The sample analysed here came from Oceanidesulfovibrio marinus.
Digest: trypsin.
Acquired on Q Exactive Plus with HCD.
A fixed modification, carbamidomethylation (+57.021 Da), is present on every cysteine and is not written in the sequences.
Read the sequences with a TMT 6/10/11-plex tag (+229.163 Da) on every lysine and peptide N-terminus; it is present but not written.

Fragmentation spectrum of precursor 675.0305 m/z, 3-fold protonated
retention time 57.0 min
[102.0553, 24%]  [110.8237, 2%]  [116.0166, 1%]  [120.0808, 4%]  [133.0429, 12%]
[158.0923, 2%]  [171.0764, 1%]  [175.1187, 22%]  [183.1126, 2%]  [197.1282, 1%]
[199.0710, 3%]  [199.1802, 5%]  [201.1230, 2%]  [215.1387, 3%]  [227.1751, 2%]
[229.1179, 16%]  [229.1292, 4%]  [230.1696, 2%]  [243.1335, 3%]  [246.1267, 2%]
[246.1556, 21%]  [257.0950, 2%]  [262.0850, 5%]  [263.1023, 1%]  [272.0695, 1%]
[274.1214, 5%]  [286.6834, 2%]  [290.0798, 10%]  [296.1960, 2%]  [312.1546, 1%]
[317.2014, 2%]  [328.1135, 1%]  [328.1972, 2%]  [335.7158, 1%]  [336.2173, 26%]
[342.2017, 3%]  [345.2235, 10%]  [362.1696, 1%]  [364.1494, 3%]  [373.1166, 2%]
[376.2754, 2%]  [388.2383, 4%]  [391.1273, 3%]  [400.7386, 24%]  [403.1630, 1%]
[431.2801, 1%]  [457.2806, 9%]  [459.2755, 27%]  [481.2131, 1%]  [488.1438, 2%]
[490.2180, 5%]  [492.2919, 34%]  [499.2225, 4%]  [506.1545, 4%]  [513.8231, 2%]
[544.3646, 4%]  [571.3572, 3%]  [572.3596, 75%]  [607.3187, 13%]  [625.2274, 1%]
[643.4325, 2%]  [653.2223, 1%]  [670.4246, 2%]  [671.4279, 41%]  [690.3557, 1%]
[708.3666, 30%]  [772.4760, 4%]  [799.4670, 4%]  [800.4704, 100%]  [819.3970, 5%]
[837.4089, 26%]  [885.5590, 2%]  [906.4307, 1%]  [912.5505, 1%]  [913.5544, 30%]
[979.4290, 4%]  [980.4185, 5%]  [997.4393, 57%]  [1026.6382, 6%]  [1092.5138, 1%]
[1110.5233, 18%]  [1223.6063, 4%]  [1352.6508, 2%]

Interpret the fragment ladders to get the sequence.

In neutral form, the 3+ precursor at m/z 675.0305 has a mass of 2022.070 Da.

y-ion ladder, read starting at the C-terminus, from H2O plus a proton (19.018):
y1 175.1187: +156.1009 = R
y2 246.1556: +71.0369 = A
y3 345.2235: +99.0679 = V
y4 492.2919: +147.0684 = F
y5 607.3187: +115.0268 = D
y6 708.3666: +101.0479 = T
y7 837.4089: +129.0423 = E
y8 997.4393: +160.0304 = C(+57.02)
y9 1110.5233: +113.0840 = L/I
y10 1223.6063: +113.0830 = L/I
y11 1352.6508: +129.0445 = E
MH+ - last y ion: 670.43 = residues not identified by this step

b ladder from the N-terminus, baseline proton = 1.007:
b1 317.2014: +316.1941 = S with the terminal +229.16
b2 388.2383: +71.0369 = A
b3 459.2755: +71.0372 = A
b4 572.3596: +113.0841 = L/I
b5 671.4279: +99.0683 = V
b6 800.4704: +129.0425 = E
b7 913.5544: +113.0840 = L/I
b8 1026.6382: +113.0838 = L/I

Matched to SAAIVELLCETDFVAR, 2022.066 Da calc. Caveat: nothing in these steps tells L from I.

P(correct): 99%
Explained peaks: {"Imm-E": 102.0553, "Imm-F": 120.0808, "Imm-C(cam)": 133.0429, "y1-NH3": 158.0923, "y1": 175.1187, "int. LL-CO": 199.1802, "int. VE-CO": 201.1230, "int. EL-CO": 215.1387, "int. LL": 227.1751, "int. VE": 229.1179, "y2-NH3": 229.1292, "whole tag": 230.1696, "int. EL": 243.1335, "int. LC-CO": 246.1267, "y2": 246.1556, "int. CE-CO": 262.0850, "int. DF": 263.1023, "int. CE-H2O": 272.0695, "int. LC": 274.1214, "int. CE": 290.0798, "b1": 317.2014, "y3-NH3": 328.1972, "int. IVE": 342.2017, "y3": 345.2235, "int. DFV": 362.1696, "int. TDF": 364.1494, "int. CET-H2O": 373.1166, "b2": 388.2383, "int. CET": 391.1273, "int. LCE": 403.1630, "a3": 431.2801, "b3": 459.2755, "y8-H2O++": 490.2180, "y4": 492.2919, "y8++": 499.2225, "int. CETD": 506.1545, "a4": 544.3646, "b4": 572.3596, "y5": 607.3187, "a5": 643.4325, "b5": 671.4279, "y6-H2O": 690.3557, "y6": 708.3666, "a6": 772.4760, "b6": 800.4704, "y7-H2O": 819.3970, "y7": 837.4089, "a7": 885.5590, "b7": 913.5544, "y8-H2O": 979.4290, "y8-NH3": 980.4185, "y8": 997.4393, "b8": 1026.6382, "y9-H2O": 1092.5138, "y9": 1110.5233, "y10": 1223.6063, "y11": 1352.6508}